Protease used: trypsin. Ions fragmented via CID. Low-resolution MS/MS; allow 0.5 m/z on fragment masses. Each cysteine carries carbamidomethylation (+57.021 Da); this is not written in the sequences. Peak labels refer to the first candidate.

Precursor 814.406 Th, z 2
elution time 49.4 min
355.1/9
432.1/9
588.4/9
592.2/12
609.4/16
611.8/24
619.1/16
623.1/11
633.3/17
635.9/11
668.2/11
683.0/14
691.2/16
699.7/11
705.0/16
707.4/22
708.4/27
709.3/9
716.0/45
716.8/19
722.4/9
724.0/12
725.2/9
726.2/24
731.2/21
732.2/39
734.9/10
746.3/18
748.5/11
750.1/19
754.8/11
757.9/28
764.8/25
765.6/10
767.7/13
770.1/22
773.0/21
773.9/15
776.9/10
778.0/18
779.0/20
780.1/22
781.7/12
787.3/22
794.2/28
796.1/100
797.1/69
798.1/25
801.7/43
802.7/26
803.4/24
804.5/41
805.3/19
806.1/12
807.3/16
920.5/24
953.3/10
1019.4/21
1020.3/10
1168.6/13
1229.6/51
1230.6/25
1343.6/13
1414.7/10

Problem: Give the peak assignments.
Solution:
807.3 y7
920.5 y8 +I
1019.4 y9 +V
1229.6 y11 +PI
1343.6 y12 +N
1414.7 y13 +A
609.4 b6
708.4 b7 +V
592.2 b6-17
803.4 b8-18
804.5 b8-17
805.3 p-18^2
709.3 b7 isotope
1020.3 y9 isotope
1230.6 y11 isotope

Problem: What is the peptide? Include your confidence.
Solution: NVANPIVIDQHYSSA
Probability correct: 0.99

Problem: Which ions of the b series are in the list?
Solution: b6 and b7.

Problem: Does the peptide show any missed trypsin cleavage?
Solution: Missed sites: 0.

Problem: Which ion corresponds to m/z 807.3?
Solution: It is y7 at m/z 807.3: the last 7 residues (DQHYSSA), charge 1+.

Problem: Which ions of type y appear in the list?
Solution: y7, y8, y9, y11, y12 and y13.